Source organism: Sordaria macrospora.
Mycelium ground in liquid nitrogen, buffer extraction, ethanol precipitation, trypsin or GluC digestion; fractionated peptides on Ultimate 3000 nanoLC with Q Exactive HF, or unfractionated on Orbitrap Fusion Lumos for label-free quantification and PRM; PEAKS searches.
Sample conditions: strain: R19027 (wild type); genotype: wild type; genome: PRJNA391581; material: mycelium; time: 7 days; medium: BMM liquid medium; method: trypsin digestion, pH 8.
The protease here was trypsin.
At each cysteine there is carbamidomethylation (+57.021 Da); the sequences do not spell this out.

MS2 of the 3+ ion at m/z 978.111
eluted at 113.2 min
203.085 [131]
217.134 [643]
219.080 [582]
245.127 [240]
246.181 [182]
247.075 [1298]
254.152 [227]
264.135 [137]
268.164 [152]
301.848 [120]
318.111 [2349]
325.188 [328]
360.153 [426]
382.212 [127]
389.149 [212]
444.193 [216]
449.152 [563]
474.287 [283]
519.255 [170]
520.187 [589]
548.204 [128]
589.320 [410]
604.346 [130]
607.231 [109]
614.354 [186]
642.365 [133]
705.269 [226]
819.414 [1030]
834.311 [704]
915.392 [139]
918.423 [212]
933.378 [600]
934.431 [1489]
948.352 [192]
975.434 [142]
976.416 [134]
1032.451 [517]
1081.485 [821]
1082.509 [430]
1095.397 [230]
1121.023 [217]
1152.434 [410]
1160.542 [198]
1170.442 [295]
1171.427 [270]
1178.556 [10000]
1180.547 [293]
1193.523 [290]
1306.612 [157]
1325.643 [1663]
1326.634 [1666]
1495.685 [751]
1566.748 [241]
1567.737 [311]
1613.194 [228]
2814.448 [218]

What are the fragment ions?
y2+ +VK 246.181, y4+ +EV 474.287, y5+ +D 589.320, y7+ +TE 819.414, y8+ +D 934.431, y9+ +F 1081.485, y10+ +P 1178.556, y11+ +F 1325.643, y14+ +AGL 1566.748, b2+ +DM 247.075, b3+ +A 318.111, b4+ +M 449.152, b5+ +A 520.187, b6+ +S 607.231, b11+ 1170.442, y10-H2O+ 1160.542, b9-H2O+ 948.352, b10-H2O+ 1095.397, b11-H2O+ 1152.434, a2+ 219.080, internal MA 203.085, internal FP-CO 217.134, internal FP 245.127, internal GPV 254.152, internal PVA 268.164, internal GPVA 325.188, internal PFD 360.153, internal PFDTED 705.269

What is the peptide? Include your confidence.
DMAMASEETFGPVAGLFPFDTEDEVVK
How sure: almost certain

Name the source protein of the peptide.
Succinate-semialdehyde dehydrogenase (SMACR_00212, A0A8S9A7Z7), residues 427 to 453.

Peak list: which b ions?
b2, b3, b4, b5, b6 and b11.

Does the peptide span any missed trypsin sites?
No, none.

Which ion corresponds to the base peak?
m/z 1178.556 represents y10+, namely the last 10 residues (PFDTEDEVVK), charge 1+.